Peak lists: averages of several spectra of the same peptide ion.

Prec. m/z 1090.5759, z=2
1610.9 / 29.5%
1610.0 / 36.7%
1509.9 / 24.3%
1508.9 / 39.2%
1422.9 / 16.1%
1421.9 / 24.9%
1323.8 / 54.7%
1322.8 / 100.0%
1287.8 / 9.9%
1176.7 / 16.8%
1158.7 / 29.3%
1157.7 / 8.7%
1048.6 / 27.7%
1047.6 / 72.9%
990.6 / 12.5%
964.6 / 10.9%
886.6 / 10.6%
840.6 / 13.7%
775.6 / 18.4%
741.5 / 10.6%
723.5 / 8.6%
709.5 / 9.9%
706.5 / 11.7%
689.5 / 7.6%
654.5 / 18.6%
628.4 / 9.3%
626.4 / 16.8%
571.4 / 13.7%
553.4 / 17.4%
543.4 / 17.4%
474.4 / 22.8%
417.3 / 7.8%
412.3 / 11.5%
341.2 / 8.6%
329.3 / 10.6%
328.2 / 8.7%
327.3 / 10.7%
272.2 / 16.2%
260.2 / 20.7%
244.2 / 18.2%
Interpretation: ITGEGLTSVFQGSQTSLDVIK (confidence 0.99)
Monoisotopic mass: 2179.1372 Da
Intensity explained: 82%
Fragment assignments: y(2) 260.2, y(4) 474.4, y(7) 775.6, y(9) 990.6, y(10) 1047.6, y(12) 1322.8, y(13) 1421.9, y(14) 1508.9, y(15) 1610.0, b(3) 272.2, b(6) 571.4, y(3)-H2O 341.2, y(8)-NH3 886.6, y(11)-H2O 1157.7, y(11)-NH3 1158.7, b(6)-H2O 553.4, b(7)-H2O 654.5, b(8)-H2O 741.5, b(9)-H2O 840.6, a(3) 244.2, a(6) 543.4, y(10) isotope 1048.6, y(12) isotope 1323.8, y(13) isotope 1422.9, y(14) isotope 1509.9, y(15) isotope 1610.9

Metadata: Source species: Zea mays. Peptides were fragmented with HCD. Fragment m/z values are accurate only to about 0.5.